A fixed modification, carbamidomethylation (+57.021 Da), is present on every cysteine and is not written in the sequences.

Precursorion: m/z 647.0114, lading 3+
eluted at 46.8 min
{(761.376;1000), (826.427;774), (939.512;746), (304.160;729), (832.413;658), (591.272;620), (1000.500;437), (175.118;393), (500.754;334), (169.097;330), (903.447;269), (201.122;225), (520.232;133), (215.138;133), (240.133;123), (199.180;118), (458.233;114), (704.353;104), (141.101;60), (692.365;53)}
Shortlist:
1. KPETAALDLPAAGIATDER [0.99]
Mods: none; Monoisotopic mass: 1938.0058 Da; Precursor error: +3.4 ppm; Intensity explained: 90%; Cleavages seen: 10 of 18; Measured neutral mass: 1938.012 Da; Residues whose order the peaks leave open: K1-D8, T16-D17
Fragment ions: 761.376 (y7), 826.427 (b8), 939.512 (b9), 304.160 (y2), 832.413 (y8), 591.272 (y5), 1000.500 (y10), 175.118 (y1), 500.754 (y10(2+)), 169.097 (b3-H2O(2+)), 903.447 (y9), 520.232 (y4), 240.133 (internal PAA), 704.353 (y6)

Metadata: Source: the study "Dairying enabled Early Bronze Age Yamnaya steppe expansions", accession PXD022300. Ancient dental calculus from individuals of the western Eurasian steppe, from the Eneolithic to the Late Bronze Age, was analysed by shotgun palaeoproteomics. The aim was to detect dietary milk proteins and their animal source, and to test whether dairying began at the start of the Early Bronze Age. Each run is one individual's calculus extract. Sample conditions: organism: Homo sapiens; material: dental calculus (ancient). The protein sample was treated with trypsin for digestion. Which instrument? Q Exactive HF.